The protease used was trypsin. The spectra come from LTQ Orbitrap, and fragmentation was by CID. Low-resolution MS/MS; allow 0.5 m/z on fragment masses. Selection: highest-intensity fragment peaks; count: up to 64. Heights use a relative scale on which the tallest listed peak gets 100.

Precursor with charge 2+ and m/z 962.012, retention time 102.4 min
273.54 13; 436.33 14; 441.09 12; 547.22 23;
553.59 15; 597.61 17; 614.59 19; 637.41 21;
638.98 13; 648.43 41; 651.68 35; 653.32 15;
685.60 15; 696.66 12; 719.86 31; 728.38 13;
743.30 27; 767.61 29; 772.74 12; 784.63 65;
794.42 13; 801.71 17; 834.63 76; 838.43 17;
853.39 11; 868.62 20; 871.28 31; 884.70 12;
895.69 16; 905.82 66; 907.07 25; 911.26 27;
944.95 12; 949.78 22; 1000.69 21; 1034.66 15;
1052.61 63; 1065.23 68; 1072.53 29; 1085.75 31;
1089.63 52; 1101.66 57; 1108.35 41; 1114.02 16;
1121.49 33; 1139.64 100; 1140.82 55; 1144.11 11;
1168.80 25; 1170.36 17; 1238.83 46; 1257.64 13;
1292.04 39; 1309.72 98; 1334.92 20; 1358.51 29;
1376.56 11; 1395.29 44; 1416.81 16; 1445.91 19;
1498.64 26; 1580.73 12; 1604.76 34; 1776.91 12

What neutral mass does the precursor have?
Neutral mass = 2 × (m/z − 1.00728) = 1922.009 Da.

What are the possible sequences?
GFNPVVAVSFAWTSAIEK
Confidence in the match: high
Other candidates: none

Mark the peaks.
m/z 1139.64: y10
m/z 1309.72: y12
m/z 834.63: y7
m/z 905.82: y8
m/z 784.63: b8
m/z 1052.61: y9
m/z 1140.82: y10 isotope
m/z 1089.63: b11
m/z 1238.83: y11
m/z 648.43: y6
m/z 1604.76: y15
m/z 767.61: b8-NH3
m/z 1072.53: b11-NH3
m/z 547.22: y5
m/z 1000.69: b10-H2O
m/z 1445.91: b14-H2O
m/z 614.59: b6
m/z 1034.66: y9-H2O
m/z 685.60: b7
m/z 1257.64: b12-H2O
m/z 1776.91: b17
m/z 853.39: b9-H2O
m/z 1376.56: b13

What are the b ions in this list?
b6, b7, b8, b11, b13 and b17.

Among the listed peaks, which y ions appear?
y5, y6, y7, y8, y9, y10, y11, y12 and y15.